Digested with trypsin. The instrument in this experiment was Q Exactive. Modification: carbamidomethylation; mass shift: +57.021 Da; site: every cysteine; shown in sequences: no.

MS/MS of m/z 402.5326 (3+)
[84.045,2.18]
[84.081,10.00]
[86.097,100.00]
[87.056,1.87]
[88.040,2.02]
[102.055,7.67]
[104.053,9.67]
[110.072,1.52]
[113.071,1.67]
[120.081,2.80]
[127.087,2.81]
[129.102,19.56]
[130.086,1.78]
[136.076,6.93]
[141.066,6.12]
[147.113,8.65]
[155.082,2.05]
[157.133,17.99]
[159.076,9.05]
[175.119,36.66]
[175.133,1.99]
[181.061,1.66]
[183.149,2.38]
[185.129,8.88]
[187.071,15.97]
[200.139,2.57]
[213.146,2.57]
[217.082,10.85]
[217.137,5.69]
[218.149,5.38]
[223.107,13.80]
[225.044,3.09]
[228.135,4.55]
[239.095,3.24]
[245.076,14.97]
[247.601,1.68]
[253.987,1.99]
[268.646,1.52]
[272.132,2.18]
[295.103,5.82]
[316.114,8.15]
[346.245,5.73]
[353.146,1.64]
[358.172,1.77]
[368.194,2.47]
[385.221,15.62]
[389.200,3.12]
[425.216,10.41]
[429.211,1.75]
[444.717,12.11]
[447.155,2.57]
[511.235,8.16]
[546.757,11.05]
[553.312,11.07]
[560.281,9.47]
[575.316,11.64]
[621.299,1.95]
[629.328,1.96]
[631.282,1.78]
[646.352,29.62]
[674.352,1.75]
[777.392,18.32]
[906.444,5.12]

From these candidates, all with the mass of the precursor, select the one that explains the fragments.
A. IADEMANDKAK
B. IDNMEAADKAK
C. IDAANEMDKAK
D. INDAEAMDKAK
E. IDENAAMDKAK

It is A, IADEMANDKAK.

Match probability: 0.99
Fragment assignments:
84.045	imm. E-18
84.081	imm. K-17
86.097	imm. L/I
87.056	imm. N
88.040	imm. D
102.055	imm. E
104.053	imm. M
129.102	y1-18
130.086	y1-17
147.113	y1
157.133	a2
159.076	internal-AD-28
185.129	b2
187.071	internal-AD
200.139	y2-18
217.082	internal-DE-28
218.149	y2
245.076	internal-DE
316.114	internal-ADE
346.245	y3
358.172	internal-NDK
389.200	y7^2
429.211	internal-ANDK
444.717	y8-18^2
447.155	internal-ADEM
511.235	y9^2
546.757	y10^2
575.316	y5
629.328	y6-17
631.282	b6
646.352	y6
777.392	y7
906.444	y8